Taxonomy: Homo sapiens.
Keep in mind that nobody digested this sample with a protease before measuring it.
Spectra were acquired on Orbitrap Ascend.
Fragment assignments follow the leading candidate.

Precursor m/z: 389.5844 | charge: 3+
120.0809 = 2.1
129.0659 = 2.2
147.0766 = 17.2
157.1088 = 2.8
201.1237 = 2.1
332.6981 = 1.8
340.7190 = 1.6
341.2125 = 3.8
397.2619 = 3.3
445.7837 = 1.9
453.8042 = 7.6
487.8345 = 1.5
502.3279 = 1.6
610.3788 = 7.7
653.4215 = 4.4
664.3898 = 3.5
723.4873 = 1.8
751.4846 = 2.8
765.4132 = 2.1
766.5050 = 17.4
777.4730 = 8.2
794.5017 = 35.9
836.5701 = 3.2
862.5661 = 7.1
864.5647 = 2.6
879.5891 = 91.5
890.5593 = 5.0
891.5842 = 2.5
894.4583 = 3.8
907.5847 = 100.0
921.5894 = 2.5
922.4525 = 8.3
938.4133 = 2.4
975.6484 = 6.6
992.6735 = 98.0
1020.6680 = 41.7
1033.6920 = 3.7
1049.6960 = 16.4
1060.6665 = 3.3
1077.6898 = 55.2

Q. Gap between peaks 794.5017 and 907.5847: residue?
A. They sit 113.0830 apart, and that matches leucine or isoleucine (L/I) (residue mass 113.0841).

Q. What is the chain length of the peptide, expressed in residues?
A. It contains 11 residues.

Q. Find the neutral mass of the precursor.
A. The m/z less the proton mass (1.00728), all multiplied by 3, is 1165.731 Da.

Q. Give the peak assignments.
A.
| m/z | ion |
|---|---|
| 129.0659 | y2-H2O |
| 147.0766 | y2 |
| 201.1237 | int. SL |
| 332.6981 | b6-NH3++ |
| 341.2125 | b6++ |
| 445.7837 | b8-NH3++ |
| 502.3279 | b9-NH3++ |
| 610.3788 | b5 |
| 664.3898 | b6-NH3 |
| 766.5050 | a7 |
| 777.4730 | b7-NH3 |
| 794.5017 | b7 |
| 879.5891 | a8 |
| 890.5593 | b8-NH3 |
| 907.5847 | b8 |
| 992.6735 | a9 |
| 1020.6680 | b9 |
| 1049.6960 | a10 |
| 1060.6665 | b10-NH3 |
| 1077.6898 | b10 |

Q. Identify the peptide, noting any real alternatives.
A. RPSLRALLLGA
Probability: 99%

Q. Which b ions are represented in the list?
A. b5, b6, b7, b8, b9 and b10.

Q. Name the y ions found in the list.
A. y2.

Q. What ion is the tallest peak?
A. The signal at m/z 907.5847 corresponds to b8, namely the first 8 residues (RPSLRALL), charge 1+.